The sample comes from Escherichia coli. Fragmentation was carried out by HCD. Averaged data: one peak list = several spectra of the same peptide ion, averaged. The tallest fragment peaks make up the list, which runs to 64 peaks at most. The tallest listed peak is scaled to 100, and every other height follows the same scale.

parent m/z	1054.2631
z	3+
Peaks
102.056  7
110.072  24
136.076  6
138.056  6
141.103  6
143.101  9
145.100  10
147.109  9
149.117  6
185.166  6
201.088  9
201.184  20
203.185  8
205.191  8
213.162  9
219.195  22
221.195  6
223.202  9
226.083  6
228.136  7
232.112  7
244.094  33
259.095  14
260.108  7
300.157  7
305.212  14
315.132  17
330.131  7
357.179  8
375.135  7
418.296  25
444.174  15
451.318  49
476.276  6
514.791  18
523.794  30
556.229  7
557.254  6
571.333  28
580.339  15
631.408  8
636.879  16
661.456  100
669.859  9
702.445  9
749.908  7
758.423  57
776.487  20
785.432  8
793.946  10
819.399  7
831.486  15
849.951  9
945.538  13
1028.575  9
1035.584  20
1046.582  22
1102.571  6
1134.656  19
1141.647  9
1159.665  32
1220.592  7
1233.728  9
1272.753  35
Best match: [iTRAQ8plex]-IVNAENTLLNEAEVLVVC[Carbamidomethyl]VDPLK[iTRAQ8plex]
Chance of being right: 0.99
Molecular formula: C126[13C]14H238N34[15N]2O43S; Calculated monoisotopic mass: 3159.7675 Da; Share of listed intensity explained: 58%; Cleavages seen: 14 of 22; Stretches of unproven order: V2-N3, N10-L15, C18-V19, P21-L22
Peak labels:
451.318  y1
661.456  y3
776.487  y4
1035.584  y6
1134.656  y7
1233.728  y8
418.296  b1
631.408  b3
702.445  b4
831.486  b5
945.538  b6
1046.582  b7
1159.665  b8
1272.753  b9
1028.575  b7-H2O
1141.647  b8-H2O
185.166  internal VL-CO
201.088  internal AE
213.162  internal VL
226.083  internal EN-H2O
228.136  internal LN
232.112  internal VC[Carbamidomethyl]-CO
244.094  internal EN
260.108  internal VC[Carbamidomethyl]
300.157  internal AEV
315.132  internal NAE
330.131  internal EAE
357.179  internal LNE
375.135  internal C[Carbamidomethyl]VD
444.174  internal NEAE
102.056  E immonium
305.212  whole tag